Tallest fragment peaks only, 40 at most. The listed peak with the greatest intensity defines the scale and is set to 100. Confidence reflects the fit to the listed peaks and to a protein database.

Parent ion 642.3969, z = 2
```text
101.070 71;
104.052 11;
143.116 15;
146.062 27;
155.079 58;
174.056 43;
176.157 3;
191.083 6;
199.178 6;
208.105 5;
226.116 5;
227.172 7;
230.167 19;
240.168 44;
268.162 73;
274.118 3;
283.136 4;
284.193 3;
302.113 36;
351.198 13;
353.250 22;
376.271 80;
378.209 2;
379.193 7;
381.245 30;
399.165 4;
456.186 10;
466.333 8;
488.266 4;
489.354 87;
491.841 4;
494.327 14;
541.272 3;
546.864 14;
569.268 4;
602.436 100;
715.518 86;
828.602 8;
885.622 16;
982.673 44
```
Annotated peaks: 376.271 -> y1 | 489.354 -> y2 | 602.436 -> y3 | 715.518 -> y4 | 828.602 -> y5 | 885.622 -> y6 | 982.673 -> y7 | 491.841 -> y7++ | 174.056 -> b1 | 302.113 -> b2 | 399.165 -> b3 | 456.186 -> b4 | 569.268 -> b5 | 146.062 -> a1 | 274.118 -> a2 | 541.272 -> a5 | 155.079 -> internal PG | 199.178 -> internal II-CO | 226.116 -> internal QP | 227.172 -> internal II | 268.162 -> internal PGI | 283.136 -> internal QPG | 284.193 -> internal GII | 381.245 -> internal PGII | 494.327 -> internal PGIIL | 101.070 -> immonium Q | 104.052 -> immonium M | 230.167 -> whole tag
Best match: [+42.0106]-MQPGIILLK[+229.1629]
ID confidence: 0.99
Modified residues: acetylation on the N-terminus and a TMT 6/10/11-plex tag on K9 | Formula: C57[13C]4H107N12[15N]O14S | Explained intensity: 86% | Cleavages seen: 8 of 8 | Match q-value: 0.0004 | Taxon: Nematostella vectensis | Neutral mass: 1282.779 Da

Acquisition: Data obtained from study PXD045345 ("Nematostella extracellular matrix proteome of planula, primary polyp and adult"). The sample was obtained from Nematostella vectensis. Recorded for this sample: material: decellularized mesoglea (extracellular matrix). Protease for the digest: trypsin. Note that the instrument was Q Exactive.